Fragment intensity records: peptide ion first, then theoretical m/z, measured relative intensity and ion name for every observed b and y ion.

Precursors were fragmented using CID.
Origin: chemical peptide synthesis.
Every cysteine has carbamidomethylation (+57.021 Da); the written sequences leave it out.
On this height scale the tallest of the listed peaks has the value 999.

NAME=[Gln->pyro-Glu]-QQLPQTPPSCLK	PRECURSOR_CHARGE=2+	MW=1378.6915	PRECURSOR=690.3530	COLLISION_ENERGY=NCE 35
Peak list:
  260.197: 20 y(2)
  353.182: 30 b(3)
  420.228: 20 y(3)
  514.266: 999 y(9)++
  570.808: 70 y(10)++
  578.293: 70 b(5)
  604.312: 20 y(5)
  634.837: 10 y(11)++
  679.341: 440 b(6)
  701.365: 789 y(6)
  802.413: 170 y(7)
  1027.524: 70 y(9)
  1233.593: 30 b(11)

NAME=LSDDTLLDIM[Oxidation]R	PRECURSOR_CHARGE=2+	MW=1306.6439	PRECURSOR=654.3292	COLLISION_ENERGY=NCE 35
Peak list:
  201.123: 30 b(2)
  316.150: 20 b(3)
  322.154: 110 y(2)
  332.178: 20 y(5)++
  431.177: 140 b(4)
  435.238: 270 y(3)
  496.758: 40 y(8)++
  532.225: 200 b(5)
  550.265: 999 y(4)
  554.271: 30 y(9)++
  597.787: 50 y(10)++
  645.309: 949 b(6)
  663.349: 849 y(5)
  758.393: 340 b(7)
  776.433: 450 y(6)
  873.420: 150 b(8)
  877.481: 240 y(7)
  986.504: 80 b(9)
  992.508: 120 y(8)
  1107.535: 240 y(9)
  1133.539: 70 b(10)
  1194.567: 60 y(10)

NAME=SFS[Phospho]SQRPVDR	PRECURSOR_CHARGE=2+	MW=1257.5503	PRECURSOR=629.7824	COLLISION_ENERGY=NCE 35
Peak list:
  235.108: 10 b(2)
  290.146: 30 y(2)
  385.717: 50 y(6)++
  387.153: 30 b(6)++
  402.106: 40 b(3)
  429.233: 999 y(7)++
  486.267: 679 y(4)
  512.732: 350 y(8)++
  542.727: 20 b(9)++
  586.266: 40 y(9)++
  773.298: 420 b(6)
  857.459: 40 y(7)
  870.351: 30 b(7)
  969.419: 50 b(8)
  1084.446: 190 b(9)

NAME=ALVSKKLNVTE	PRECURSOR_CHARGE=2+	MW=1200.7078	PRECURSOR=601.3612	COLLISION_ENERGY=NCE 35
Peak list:
  185.128: 200 b(2)
  249.108: 290 y(2)
  250.166: 20 b(5)++
  284.197: 120 b(3)
  314.213: 20 b(6)++
  348.177: 40 y(3)
  352.203: 10 y(6)++
  371.229: 120 b(4)
  416.250: 30 y(7)++
  427.777: 100 b(8)++
  459.766: 999 y(8)++
  462.219: 70 y(4)
  477.311: 140 b(9)++
  499.324: 50 b(5)
  509.301: 829 y(9)++
  527.835: 619 b(10)++
  565.843: 290 y(10)++
  575.304: 110 y(5)
  627.419: 80 b(6)
  703.398: 370 y(6)
  740.503: 270 b(7)
  831.493: 240 y(7)
  854.546: 230 b(8)
  918.525: 829 y(8)
  953.614: 420 b(9)
  1017.594: 340 y(9)
  1054.662: 70 b(10)